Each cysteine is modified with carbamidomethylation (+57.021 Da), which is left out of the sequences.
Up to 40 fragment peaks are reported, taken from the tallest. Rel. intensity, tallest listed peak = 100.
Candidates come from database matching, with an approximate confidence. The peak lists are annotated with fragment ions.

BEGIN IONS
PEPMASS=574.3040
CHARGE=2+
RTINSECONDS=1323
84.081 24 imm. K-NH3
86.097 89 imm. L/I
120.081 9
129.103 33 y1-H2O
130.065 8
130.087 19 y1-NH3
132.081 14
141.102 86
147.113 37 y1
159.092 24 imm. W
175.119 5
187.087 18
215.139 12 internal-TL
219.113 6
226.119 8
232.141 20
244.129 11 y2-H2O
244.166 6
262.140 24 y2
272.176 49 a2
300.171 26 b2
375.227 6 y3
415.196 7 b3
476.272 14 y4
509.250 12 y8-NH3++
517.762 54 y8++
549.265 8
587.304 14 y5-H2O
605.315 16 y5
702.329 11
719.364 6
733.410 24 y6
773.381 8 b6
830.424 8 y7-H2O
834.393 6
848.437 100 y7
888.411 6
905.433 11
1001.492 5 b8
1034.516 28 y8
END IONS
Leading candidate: LWDKETLDK (confidence 99%)
Modified residues: none
Formula: C52H82N12O17
Monoisotopic mass: 1146.5921 Da
Error: +1.2 ppm
Matched intensity: 74%
Bonds covered: 8 of 8
Protein's organism: Photorhabdus laumondii
Order not shown by the fragments: none
Looks chimeric with: EIADGLSSAER [z=2] - 175.119 y1, 549.265 y5, 719.364 y7, 834.393 y8, 905.433 y9

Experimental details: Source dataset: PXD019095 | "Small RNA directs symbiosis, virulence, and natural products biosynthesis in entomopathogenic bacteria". The sample originates from Photorhabdus laumondii. The study examines how the Hfq-dependent small RNA ArcZ controls specialized metabolite production in entomopathogenic bacteria by base-pairing with the mRNA of the repressor HexA. Label-free proteomics of bacterial cell pellets was used alongside transcriptomics to describe the regulon. Proteolysis was carried out with trypsin. The data come from Q Exactive.